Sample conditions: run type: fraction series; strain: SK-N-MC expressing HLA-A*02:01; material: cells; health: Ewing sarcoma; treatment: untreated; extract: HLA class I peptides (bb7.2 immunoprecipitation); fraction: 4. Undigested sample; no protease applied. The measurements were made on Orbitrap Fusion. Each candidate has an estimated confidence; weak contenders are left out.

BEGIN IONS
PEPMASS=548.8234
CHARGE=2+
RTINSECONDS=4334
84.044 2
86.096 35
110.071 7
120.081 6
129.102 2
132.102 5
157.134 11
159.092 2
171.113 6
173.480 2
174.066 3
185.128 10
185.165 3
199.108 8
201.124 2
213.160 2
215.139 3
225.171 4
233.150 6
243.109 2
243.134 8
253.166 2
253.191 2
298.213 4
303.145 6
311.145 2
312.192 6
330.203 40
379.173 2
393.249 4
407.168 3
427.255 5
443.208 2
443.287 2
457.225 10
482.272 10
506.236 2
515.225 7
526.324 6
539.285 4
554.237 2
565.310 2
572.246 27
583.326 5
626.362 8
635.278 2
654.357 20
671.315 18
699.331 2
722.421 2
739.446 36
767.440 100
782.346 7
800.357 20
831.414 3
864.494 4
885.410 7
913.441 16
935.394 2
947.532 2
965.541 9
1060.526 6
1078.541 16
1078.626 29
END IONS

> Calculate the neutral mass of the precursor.
Result 1095.632 Da; calc: (m/z − 1.00728) × 2.

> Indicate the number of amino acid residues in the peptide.
A total of 10 residues.

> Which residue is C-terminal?
L/I, that is, leucine or isoleucine.

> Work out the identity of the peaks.
132.102 is y1; 233.150 is y2; 330.203 is y3; 443.287 is y4; 482.272 is b4; 583.326 is b5; 654.357 is b6; 767.440 is b7; 864.494 is b8; 965.541 is b9; 215.139 is y2-H2O; 312.192 is y3-H2O; 253.166 is b2-NH3; 565.310 is b5-H2O; 947.532 is b9-H2O; 626.362 is a6; 739.446 is a7; 171.113 is int(PT-CO); 199.108 is int(PT); 86.096 is imm. L/I

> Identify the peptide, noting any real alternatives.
{"RLPDTALPTL": 0.99}
Likely co-fragmented peptide: ALIEVGPDHF (2+, m/z 549.29): 185.128 is b2; 298.213 is b3; 303.145 is y2; 427.255 is b4; 515.225 is y4; 526.324 is b5; 572.246 is y5; 671.315 is y6; 800.357 is y7; 913.441 is y8